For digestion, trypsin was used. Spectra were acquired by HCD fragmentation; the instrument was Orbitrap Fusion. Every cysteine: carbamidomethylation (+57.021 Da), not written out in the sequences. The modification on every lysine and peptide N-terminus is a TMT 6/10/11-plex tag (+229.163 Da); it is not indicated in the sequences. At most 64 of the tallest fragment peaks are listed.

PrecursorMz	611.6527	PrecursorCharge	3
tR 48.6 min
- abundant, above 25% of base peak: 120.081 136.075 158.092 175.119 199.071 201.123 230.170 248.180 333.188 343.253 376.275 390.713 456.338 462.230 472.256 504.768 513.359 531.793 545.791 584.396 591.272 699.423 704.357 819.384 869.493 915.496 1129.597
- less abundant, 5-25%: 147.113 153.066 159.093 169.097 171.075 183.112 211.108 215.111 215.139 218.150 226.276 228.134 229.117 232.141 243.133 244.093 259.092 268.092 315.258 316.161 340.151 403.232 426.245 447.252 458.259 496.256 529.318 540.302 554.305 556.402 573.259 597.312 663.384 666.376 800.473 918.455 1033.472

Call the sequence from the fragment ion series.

The precursor is at m/z 611.6527, its charge is 3+, and its neutral mass is 1831.936 Da.

y ions in order from the C-terminus, measured from water plus a proton (19.018):
y1 175.119: +156.101 = R
y2 232.141: +57.022 = G
y3 333.188: +101.047 = T
y4 462.230: +129.042 = E
y5 591.272: +129.042 = E
y6 704.357: +113.085 = L/I
y7 819.384: +115.027 = D
y8 918.455: +99.071 = V
y9 1033.472: +115.017 = tentatively D
Last y -> MH+ (whole peptide): 799.47 = residues not identified by this step

With a proton (1.007) as the starting point, the b ladder from the N-terminus reads:
b1 343.253: +342.246 = L/I with the terminal +229.16
b2 456.338: +113.085 = L/I
b3 513.359: +57.021 = G
b4 584.396: +71.037 = A
b5 699.423: +115.027 = D
b6 800.473: +101.050 = T
b7 915.496: +115.023 = tentatively D
b9 1129.597: +214.101 = a gap that could be D + V

Sequence with mass gaps: LLGADT[115.023 Da]VDLEETGR. Read L as L or I.

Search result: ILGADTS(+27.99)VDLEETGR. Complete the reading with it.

The gap of 115.023 is S(+27.99), calculated 115.027.
Whole peptide: calculated 1831.937 Da, measured 1831.936.

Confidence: 90%
Annotated peaks: 158.09 [y1-NH3], 175.12 [y1], 201.12 [internal DL-CO], 215.11 [y2-NH3], 215.14 [internal LE-CO], 229.12 [internal DL], 230.17 [whole tag], 232.14 [y2], 243.13 [internal LE], 244.09 [internal GAD], 259.09 [internal EE], 315.26 [a1], 316.16 [y3-NH3], 333.19 [y3], 343.25 [b1], 456.34 [b2], 462.23 [y4], 513.36 [b3], 556.40 [a4], 573.26 [y5-H2O], 584.40 [b4], 591.27 [y5], 699.42 [b5], 704.36 [y6], 800.47 [b6], 819.38 [y7], 915.50 [b7], 918.46 [y8], 1033.47 [y9], 1129.60 [b9]